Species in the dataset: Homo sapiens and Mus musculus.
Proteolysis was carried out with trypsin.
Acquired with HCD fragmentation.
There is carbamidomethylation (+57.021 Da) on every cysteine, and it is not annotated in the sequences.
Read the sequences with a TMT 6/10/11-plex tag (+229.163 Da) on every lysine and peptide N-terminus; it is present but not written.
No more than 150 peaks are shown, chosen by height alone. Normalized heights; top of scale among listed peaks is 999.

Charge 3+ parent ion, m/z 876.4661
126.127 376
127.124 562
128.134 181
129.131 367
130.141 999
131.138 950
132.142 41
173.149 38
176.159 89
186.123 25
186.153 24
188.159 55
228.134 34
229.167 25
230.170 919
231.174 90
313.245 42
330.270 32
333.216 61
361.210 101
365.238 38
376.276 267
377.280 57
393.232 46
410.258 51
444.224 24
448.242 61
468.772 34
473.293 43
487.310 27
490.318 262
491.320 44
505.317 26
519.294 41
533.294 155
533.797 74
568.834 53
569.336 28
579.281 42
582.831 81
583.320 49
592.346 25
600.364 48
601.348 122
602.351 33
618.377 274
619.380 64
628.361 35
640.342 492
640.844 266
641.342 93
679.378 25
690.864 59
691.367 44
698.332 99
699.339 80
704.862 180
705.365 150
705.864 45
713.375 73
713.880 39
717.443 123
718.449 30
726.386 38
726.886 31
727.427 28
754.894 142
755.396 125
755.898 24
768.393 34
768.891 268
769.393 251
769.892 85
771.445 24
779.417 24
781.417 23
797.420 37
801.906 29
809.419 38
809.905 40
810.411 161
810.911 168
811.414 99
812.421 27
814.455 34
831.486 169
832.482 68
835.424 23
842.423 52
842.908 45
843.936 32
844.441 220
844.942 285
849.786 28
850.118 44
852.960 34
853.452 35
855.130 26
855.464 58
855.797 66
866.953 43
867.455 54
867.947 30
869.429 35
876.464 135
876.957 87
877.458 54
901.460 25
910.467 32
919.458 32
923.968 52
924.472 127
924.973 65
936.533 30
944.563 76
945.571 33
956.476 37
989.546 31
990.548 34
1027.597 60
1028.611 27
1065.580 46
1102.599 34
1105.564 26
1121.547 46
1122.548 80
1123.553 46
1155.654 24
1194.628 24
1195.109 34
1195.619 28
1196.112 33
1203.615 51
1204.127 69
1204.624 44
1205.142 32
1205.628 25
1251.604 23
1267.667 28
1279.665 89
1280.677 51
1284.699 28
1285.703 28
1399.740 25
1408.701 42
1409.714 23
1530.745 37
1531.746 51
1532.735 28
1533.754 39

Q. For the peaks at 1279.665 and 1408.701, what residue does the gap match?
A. Here the gap is 129.036, a match for glutamate (E) with its residue mass of 129.043.

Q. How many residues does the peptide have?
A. 16 amino acid residues.

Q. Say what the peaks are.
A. 376.276 [y1], 490.318 [y2], 618.377 [y3], 717.443 [y4], 831.486 [y5], 944.563 [y6], 361.210 [b1], 448.242 [b2], 579.281 [b3], 936.533 [b4], 468.772 [b4²⁺], 1065.580 [b5], 533.294 [b5²⁺], 582.831 [b6²⁺], 1279.665 [b7], 640.342 [b7²⁺], 1408.701 [b8], 704.862 [b8²⁺], 768.891 [b9²⁺], 473.293 [y2-NH3], 600.364 [y3-H2O], 601.348 [y3-NH3], 814.455 [y5-NH3], 1284.699 [y9-CH4SO], 1399.740 [y10-CH4SO], 333.216 [a1], 855.130 [precursor-CH4SO³⁺], 876.464 [precursor³⁺], 228.134 [internal-LN], 487.310 [internal-KE], 230.170 [whole tag], 126.127 [reporter ion], 127.124 [reporter ion], 128.134 [reporter ion], 129.131 [reporter ion], 130.141 [reporter ion], 131.138 [reporter ion], 132.142 [reporter ion isotope], 231.174 [whole tag isotope], 377.280 [y1 isotope], 491.320 [y2 isotope], 533.797 [b5²⁺ isotope], 602.351 [y3-NH3 isotope], 619.380 [y3 isotope], 640.844 [b7²⁺ isotope], 641.342 [b7²⁺ 2nd isotope], 705.365 [b8²⁺ isotope], 705.864 [b8²⁺ 2nd isotope], 718.449 [y4 isotope], 769.393 [b9²⁺ isotope], 769.892 [b9²⁺ 2nd isotope], 832.482 [y5 isotope], 855.464 [precursor-CH4SO³⁺ isotope], 855.797 [precursor-CH4SO³⁺ 2nd isotope], 945.571 [y6 isotope], 1280.677 [b7 isotope], 1285.703 [y9-CH4SO isotope], 1409.714 [b8 isotope]

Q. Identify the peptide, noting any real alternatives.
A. MSMKEVDEQM[Oxidation]LNVQNK, 0.99

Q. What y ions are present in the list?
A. y1, y2, y3, y4, y5 and y6.

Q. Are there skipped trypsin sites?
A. The number of missed sites is 1: after K4.

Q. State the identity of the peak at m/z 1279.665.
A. The peak at m/z 1279.665 is b7: the first 7 residues (MSMKEVD), charge 1+.